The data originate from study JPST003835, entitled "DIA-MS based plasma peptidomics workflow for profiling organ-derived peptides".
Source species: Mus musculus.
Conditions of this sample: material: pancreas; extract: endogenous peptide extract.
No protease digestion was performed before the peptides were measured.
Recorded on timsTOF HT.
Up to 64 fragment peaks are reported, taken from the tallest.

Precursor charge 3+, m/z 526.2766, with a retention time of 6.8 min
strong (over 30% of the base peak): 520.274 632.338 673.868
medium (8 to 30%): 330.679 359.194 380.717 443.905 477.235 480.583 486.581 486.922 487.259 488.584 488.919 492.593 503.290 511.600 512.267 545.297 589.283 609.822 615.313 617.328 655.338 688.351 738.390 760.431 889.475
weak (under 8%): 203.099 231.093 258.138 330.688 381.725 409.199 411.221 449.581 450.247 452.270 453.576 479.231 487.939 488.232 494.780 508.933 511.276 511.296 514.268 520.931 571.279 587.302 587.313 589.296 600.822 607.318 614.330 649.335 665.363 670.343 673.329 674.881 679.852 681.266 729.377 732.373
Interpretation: TEKETVEKERQSI (99%)
PTMs: none
Elemental formula: C65H113N19O26
Calculated monoisotopic mass: 1575.8104 Da
Error: -1.5 ppm
Explained intensity: 63%
Protein's organism: Mus musculus
Stretches of unproven order: R10-Q11, S12-I13
Interpreted peaks: 503.290 -> y4; 632.338 -> y5; 760.431 -> y6; 380.717 -> y6^2; 889.475 -> y7; 494.780 -> y8^2; 545.297 -> y9^2; 609.822 -> y10^2; 673.868 -> y11^2; 449.581 -> y11^3; 738.390 -> y12^2; 492.593 -> y12^3; 231.093 -> b2; 359.194 -> b3; 488.232 -> b4; 589.283 -> b5; 688.351 -> b6; 409.199 -> b7^2; 679.852 -> b11^2; 614.330 -> y5-H2O; 615.313 -> y5-NH3; 600.822 -> y10-H2O^2; 665.363 -> y11-NH3^2; 729.377 -> y12-H2O^2; 571.279 -> b5-H2O; 670.343 -> b6-H2O; 607.318 -> b10-NH3^2; 203.099 -> a2; 520.274 -> parent-H2O^3